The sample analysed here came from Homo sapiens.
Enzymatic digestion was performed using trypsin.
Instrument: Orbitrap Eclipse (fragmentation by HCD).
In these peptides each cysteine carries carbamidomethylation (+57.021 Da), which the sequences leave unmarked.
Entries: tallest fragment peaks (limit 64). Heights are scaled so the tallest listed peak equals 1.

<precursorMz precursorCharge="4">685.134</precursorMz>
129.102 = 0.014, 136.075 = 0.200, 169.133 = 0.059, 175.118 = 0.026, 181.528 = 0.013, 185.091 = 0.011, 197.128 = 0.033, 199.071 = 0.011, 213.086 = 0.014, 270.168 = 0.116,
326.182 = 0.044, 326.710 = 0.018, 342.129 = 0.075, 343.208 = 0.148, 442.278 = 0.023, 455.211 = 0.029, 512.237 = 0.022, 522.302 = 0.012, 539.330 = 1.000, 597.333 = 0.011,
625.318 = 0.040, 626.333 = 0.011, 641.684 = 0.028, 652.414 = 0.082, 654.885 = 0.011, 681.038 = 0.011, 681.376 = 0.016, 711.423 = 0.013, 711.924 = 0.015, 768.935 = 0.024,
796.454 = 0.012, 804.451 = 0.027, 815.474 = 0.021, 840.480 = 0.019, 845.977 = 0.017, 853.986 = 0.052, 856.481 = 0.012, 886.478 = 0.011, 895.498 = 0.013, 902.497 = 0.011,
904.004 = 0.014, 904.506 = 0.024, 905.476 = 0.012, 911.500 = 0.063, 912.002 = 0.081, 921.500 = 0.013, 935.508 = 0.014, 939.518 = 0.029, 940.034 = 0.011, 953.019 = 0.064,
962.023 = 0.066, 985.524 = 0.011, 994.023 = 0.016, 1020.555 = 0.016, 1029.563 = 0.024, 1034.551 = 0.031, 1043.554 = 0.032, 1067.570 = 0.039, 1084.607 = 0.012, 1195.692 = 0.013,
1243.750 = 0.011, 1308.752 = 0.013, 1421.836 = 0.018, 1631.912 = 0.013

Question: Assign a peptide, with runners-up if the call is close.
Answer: DPELGLKSVQKLLDAVDTYIPVPAR (99%)

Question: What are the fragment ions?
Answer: 136.075 -> immonium Y | 169.133 -> int(PV-CO) | 175.118 -> y1 | 185.091 -> a2 | 197.128 -> int(PV) | 213.086 -> b2 | 270.168 -> y5²⁺ | 326.182 -> y3-NH3 | 326.710 -> y6²⁺ | 342.129 -> b3 | 343.208 -> y3 | 442.278 -> y4 | 455.211 -> b4 | 512.237 -> b5 | 522.302 -> y5-NH3 | 539.330 -> y5 | 625.318 -> b6 | 641.684 -> b18³⁺ | 652.414 -> y6 | 654.885 -> b12²⁺ | 711.423 -> b13²⁺ | 711.924 -> b13²⁺ iso1 | 768.935 -> b14²⁺ | 804.451 -> b15²⁺ | 815.474 -> y7 | 853.986 -> b16²⁺ | 902.497 -> b17-H2O²⁺ | 911.500 -> b17²⁺ | 912.002 -> b17²⁺ iso1 | 921.500 -> b9-H2O | 939.518 -> b9 | 953.019 -> b18-H2O²⁺ | 962.023 -> b18²⁺ | 1034.551 -> b19-H2O²⁺ | 1043.554 -> b19²⁺ | 1067.570 -> b10 | 1308.752 -> b12 | 1421.836 -> b13

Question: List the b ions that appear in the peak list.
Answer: b2, b3, b4, b5, b6, b9, b10, b12, b13, b14, b15, b16, b17, b18 and b19.

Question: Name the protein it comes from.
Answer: Elongation factor Tu, mitochondrial (TUFM, P49411), residues 231 to 255.

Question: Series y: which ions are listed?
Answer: y1, y3, y4, y5, y6 and y7.

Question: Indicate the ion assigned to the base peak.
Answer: m/z 539.330 is labelled y5, which refers to the last 5 residues (PVPAR), charge 1+.